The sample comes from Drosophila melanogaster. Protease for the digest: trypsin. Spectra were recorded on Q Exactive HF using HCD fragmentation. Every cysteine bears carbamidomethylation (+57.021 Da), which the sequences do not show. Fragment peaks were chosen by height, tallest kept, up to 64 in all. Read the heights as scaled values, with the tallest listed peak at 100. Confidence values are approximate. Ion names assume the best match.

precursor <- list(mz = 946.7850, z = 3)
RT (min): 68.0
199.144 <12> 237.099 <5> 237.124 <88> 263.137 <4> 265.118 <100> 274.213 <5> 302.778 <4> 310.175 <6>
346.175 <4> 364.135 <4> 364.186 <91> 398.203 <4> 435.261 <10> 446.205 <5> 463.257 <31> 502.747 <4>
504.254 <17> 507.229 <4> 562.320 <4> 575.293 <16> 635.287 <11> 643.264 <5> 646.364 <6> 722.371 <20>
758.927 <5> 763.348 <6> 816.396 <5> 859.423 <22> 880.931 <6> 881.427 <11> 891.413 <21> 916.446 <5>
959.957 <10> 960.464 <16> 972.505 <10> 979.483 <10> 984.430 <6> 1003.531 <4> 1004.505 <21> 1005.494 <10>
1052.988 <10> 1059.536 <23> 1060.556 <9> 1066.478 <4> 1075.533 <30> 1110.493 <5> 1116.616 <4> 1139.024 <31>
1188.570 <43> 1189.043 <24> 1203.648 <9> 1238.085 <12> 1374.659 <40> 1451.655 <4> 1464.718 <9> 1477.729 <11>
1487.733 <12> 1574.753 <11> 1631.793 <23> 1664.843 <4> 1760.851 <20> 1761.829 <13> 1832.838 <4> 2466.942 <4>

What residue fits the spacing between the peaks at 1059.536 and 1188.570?
With a residue mass of 129.043, glutamate (E) matches the gap of 129.034.

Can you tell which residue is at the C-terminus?
Lysine (K)

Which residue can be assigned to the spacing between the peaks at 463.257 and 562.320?
Here the gap is 99.063, a match for valine (V) with its residue mass of 99.068.

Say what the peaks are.
310.175 [y2] | 504.254 [y4] | 575.293 [y5] | 722.371 [y6] | 859.423 [y7] | 972.505 [y8] | 1059.536 [y9] | 1188.570 [y10] | 1374.659 [y11] | 1487.733 [y12] | 1574.753 [y13] | 1631.793 [y14] | 816.396 [y14 2+] | 1760.851 [y15] | 880.931 [y15 2+] | 916.446 [y16 2+] | 959.957 [y17 2+] | 1052.988 [y19 2+] | 1110.493 [y20 2+] | 1139.024 [y21 2+] | 1238.085 [y23 2+] | 265.118 [b2] | 364.186 [b3] | 463.257 [b4] | 562.320 [b5] | 346.175 [b3-H2O] | 1761.829 [b17-H2O] | 237.124 [a2] | 435.261 [a4] | 199.144 [VV internal] | 263.137 [YV internal] | 881.427 [y15 2+ isotope] | 960.464 [y17 2+ isotope]

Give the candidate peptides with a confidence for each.
TYVVVGDGESAEGSIWESLHFAGHYK
Confidence: 99%